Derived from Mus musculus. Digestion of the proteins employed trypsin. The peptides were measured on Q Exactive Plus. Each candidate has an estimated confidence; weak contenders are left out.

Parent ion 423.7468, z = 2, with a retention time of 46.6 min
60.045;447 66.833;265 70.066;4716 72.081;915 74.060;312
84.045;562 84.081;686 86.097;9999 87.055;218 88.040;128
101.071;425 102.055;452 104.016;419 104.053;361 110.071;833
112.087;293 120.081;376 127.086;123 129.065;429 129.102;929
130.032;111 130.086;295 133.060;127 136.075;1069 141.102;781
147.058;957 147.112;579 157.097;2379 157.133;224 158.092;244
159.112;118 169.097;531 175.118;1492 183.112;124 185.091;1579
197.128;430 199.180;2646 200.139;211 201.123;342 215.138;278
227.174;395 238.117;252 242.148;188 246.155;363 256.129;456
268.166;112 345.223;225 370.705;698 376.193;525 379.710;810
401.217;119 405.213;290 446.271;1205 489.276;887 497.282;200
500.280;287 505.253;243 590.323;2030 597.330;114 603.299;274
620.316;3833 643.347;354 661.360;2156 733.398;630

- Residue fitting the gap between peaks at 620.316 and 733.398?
  They sit 113.082 apart, and that matches leucine or isoleucine (L/I) (residue mass 113.084).

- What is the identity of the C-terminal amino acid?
  Arginine (R).

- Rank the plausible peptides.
  LLC[+71.0371]TVAR
Estimated confidence: probable, 90%

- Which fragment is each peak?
  imm(L/I)	86.097
y5	620.316
a2	199.180
y1	175.118
y4	446.271
imm(V)	72.081
y6	733.398
b2	227.174
y2	246.155
TV internal	201.123
imm(T)	74.060
imm(R-NH3)	112.087
y1-NH3	158.092
y3	345.223
TV-H2O internal	183.112
b3	401.217

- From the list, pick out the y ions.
  y1, y2, y3, y4, y5 and y6.

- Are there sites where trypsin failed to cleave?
  No, none.

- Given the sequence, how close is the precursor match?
  That is an error of -0.3 ppm, since the calculated m/z is 423.7469.

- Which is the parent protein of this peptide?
  Nuclear cap-binding protein subunit 1 (Ncbp1, Q3UYV9), residues 71 to 77.